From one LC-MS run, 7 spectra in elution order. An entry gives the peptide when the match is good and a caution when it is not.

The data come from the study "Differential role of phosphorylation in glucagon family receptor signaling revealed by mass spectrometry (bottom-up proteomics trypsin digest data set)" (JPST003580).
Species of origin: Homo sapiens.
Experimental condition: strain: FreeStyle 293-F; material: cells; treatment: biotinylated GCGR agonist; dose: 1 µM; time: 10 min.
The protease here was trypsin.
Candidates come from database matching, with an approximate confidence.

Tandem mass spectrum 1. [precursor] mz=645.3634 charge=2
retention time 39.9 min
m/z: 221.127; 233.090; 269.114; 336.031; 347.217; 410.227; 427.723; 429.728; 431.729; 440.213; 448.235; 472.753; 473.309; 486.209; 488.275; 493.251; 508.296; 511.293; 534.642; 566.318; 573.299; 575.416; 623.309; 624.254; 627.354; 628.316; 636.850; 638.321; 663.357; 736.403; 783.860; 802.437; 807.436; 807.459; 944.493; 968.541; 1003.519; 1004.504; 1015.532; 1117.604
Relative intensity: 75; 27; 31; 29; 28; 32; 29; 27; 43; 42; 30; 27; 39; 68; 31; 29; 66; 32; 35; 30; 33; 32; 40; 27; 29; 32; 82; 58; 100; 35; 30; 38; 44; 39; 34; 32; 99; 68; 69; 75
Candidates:
- (+57.02)-VLSNRPIMFR	35%
Marked peaks:
y4+ 566.32
b5+ 627.35
prec-NH3++ 636.85
y5+ 663.36
y6-NH3+ 802.44
b8+ 968.54
y8-NH3+ 1003.52

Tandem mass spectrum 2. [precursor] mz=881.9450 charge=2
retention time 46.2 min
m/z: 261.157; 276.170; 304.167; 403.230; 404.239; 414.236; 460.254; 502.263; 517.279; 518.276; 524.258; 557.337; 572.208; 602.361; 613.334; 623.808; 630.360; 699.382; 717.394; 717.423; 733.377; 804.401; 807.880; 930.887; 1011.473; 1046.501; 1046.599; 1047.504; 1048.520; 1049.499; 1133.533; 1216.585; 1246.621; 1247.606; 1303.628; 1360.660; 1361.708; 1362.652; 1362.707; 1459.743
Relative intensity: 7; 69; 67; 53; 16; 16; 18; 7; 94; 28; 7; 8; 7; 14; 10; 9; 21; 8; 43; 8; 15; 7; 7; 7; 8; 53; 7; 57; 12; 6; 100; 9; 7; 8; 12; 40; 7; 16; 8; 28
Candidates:
- (+57.02)-VFVGGLSPDTSEEQIK	40%
Marked peaks:
a2+ 276.17
b2+ 304.17
b3+ 403.23
b4+ 460.25
b5+ 517.28
y11++ 623.81
b6+ 630.36
b7-H2O+ 699.38
b7+ 717.39
y6+ 733.38
y9+ 1046.50
y9+ iso1 1047.50
y10+ 1133.53
y11+ 1246.62
y12+ 1303.63
y13+ 1360.66
y14+ 1459.74

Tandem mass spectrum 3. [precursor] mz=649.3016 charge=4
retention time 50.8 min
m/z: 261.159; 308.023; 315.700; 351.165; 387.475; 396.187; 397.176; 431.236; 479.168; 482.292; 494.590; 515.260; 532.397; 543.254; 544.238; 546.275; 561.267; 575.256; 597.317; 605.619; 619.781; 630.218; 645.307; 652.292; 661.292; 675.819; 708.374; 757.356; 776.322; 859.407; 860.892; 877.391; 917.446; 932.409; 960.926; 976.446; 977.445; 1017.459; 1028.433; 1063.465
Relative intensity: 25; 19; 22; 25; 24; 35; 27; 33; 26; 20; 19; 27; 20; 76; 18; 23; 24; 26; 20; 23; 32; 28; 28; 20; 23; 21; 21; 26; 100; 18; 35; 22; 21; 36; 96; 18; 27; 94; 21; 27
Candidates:
- QAVDFLSNEGH(+57.02)IYSTVDDDHFK	35%
Marked peaks:
internal-FL 261.16
b4-H2O+ 396.19
b4-NH3+ 397.18
y3+ 431.24
b5-H2O+ 543.25
b5-NH3+ 544.24
y4+ 546.28
b5+ 561.27
b11-NH3++ 619.78
y5+ 661.29
b12-H2O++ 675.82
b13-H2O++ 757.36
y6+ 776.32
y16++ 960.93
y8+ 976.45
y17++ 1017.46
y9+ 1063.47

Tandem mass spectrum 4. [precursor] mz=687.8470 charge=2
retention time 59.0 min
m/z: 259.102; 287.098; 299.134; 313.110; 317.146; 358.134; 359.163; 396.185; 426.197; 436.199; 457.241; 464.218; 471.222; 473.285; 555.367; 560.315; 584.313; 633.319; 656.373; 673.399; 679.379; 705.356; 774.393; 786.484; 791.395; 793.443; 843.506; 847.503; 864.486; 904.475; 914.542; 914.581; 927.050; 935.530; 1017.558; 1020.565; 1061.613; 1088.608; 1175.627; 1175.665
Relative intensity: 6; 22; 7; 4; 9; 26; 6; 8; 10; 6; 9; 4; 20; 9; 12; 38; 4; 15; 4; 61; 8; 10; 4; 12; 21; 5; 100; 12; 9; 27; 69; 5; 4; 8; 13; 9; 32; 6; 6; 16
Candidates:
- (+57.02)-DNALLSAIEESR	30%
Marked peaks:
a2+ 259.10
b2+ 287.10
b3+ 358.13
b4+ 471.22
b5+ 584.31
y5+ 633.32
y7+ 791.40
y8+ 904.48
y9+ 1017.56
y10+ 1088.61

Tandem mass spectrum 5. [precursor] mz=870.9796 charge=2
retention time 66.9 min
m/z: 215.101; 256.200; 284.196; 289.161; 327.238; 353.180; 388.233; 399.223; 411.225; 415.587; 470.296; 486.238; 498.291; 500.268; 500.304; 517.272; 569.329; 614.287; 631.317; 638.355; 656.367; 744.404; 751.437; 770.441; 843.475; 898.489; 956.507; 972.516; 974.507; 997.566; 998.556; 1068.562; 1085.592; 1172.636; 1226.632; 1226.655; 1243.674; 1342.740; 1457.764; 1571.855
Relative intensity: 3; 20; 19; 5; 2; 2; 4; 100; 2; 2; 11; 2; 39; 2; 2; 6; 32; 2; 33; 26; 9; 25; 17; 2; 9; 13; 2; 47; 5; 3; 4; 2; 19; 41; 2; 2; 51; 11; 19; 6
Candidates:
- (+57.02)-ILDVASLEVLNEVNR	75%
Marked peaks:
a2+ 256.20
b2+ 284.20
y2+ 289.16
y3+ 388.23
b3+ 399.22
a4+ 470.30
b4+ 498.29
y4+ 517.27
b5+ 569.33
y5-NH3+ 614.29
y5+ 631.32
b6-H2O+ 638.36
b6+ 656.37
y6+ 744.40
b7-H2O+ 751.44
y7+ 843.48
b8+ 898.49
y8+ 972.52
b9+ 997.57
y9-NH3+ 1068.56
y9+ 1085.59
y10+ 1172.64
y11-NH3+ 1226.63
y11+ 1243.67
y12+ 1342.74
y13+ 1457.76

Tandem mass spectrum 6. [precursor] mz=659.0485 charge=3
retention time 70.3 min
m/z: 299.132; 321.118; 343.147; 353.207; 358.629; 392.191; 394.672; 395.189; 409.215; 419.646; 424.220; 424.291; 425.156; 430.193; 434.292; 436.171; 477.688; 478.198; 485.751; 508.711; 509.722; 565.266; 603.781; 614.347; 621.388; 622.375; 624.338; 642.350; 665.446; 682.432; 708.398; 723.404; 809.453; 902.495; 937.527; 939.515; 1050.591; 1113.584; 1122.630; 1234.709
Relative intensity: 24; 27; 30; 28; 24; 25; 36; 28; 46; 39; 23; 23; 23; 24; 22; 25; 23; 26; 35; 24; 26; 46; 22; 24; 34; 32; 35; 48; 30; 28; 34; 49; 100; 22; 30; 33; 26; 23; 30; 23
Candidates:
- VLSSSPAVLALQTSLVFSR	90%
Monoisotopic mass: 1974.1150 Da; Error: +4.4 ppm; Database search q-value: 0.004; Specificity: one end was not made by the enzyme; Order taken from the database: V1-A7, L9-A10, S14-V16, F17-R19
Marked peaks:
y3-NH3+ 392.19
y3+ 409.22
a7+ 614.35
b7-H2O+ 624.34
b7+ 642.35
y6+ 708.40
b8-H2O+ 723.40
y7+ 809.45
y8+ 937.53
y9+ 1050.59
y11+ 1234.71

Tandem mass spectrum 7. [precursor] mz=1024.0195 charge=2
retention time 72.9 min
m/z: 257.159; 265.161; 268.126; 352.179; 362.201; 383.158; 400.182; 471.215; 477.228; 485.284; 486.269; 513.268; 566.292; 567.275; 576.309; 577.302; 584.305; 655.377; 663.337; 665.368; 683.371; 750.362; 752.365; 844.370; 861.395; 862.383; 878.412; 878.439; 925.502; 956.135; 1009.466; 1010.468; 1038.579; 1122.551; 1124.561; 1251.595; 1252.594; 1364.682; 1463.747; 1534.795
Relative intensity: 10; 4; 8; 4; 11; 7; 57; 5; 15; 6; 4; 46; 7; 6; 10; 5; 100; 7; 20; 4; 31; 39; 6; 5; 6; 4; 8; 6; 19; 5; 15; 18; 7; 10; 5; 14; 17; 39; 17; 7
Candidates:
- (+57.02)-NLDLAVLELMQSSVDNTK	60%
Marked peaks:
a2+ 257.16
b2-NH3+ 268.13
y3+ 362.20
b3-NH3+ 383.16
b3+ 400.18
y4+ 477.23
b4+ 513.27
b5-H2O+ 566.29
b5-NH3+ 567.28
y5+ 576.31
b5+ 584.31
a6+ 655.38
y6+ 663.34
b6-H2O+ 665.37
b6+ 683.37
y7+ 750.36
y8-NH3+ 861.40
y8+ 878.41
b8+ 925.50
y9+ 1009.47
y9+ iso1 1010.47
b9+ 1038.58
y10+ 1122.55
y11+ 1251.60
y11+ iso1 1252.59
y12+ 1364.68
y13+ 1463.75
y14+ 1534.80